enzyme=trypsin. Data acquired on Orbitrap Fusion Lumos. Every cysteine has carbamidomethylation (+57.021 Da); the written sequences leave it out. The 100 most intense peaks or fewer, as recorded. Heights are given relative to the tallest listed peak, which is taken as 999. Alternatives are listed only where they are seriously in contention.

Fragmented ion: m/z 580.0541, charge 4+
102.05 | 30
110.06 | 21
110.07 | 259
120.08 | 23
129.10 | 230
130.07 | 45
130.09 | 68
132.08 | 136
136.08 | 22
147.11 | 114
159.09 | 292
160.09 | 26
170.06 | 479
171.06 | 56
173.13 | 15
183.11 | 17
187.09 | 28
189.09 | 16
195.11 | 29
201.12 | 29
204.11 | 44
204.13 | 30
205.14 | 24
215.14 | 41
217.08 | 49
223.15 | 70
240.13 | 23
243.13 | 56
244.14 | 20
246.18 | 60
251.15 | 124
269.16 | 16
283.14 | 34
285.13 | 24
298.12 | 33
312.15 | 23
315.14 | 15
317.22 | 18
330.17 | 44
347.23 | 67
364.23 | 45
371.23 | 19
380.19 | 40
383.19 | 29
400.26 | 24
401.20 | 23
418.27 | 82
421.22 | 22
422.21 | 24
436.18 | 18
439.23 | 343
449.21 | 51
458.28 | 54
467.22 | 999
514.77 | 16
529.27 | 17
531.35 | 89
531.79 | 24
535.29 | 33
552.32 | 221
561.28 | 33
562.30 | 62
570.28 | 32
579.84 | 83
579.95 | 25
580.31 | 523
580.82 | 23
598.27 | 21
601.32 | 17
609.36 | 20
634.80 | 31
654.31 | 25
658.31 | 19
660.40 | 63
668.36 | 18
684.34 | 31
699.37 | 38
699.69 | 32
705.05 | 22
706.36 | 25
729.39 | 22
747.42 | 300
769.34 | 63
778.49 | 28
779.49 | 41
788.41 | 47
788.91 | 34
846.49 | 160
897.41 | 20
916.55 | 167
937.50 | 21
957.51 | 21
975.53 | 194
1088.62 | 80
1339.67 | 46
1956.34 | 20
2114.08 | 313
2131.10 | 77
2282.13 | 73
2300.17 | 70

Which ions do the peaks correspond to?
147.11 [y1]; 246.18 [y2]; 347.23 [y3]; 418.27 [y4]; 531.35 [y5]; 660.40 [y6]; 747.42 [y7]; 846.49 [y8]; 975.53 [y9]; 1088.62 [y10]; 788.41 [y14++]; 937.50 [y17++]; 668.36 [y18+++]; 2131.10 [y19]; 315.14 [b2]; 129.10 [y1-H2O]; 130.09 [y1-NH3]; 400.26 [y4-H2O]; 201.12 [y4-NH3++]; 2114.08 [y19-NH3]; 298.12 [b2-NH3]; 312.15 [int SEL-H2O]; 330.17 [int SEL]; 371.23 [int EKL]; 401.20 [int SELA]; 102.05 [imm E]; 159.09 [imm W]; 160.09 [imm W M+1]

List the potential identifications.
WQEGLKDDEKLEVSELATVK
P(correct): 0.99

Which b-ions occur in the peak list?
b2.

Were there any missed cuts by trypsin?
2 found, after K6 and K10.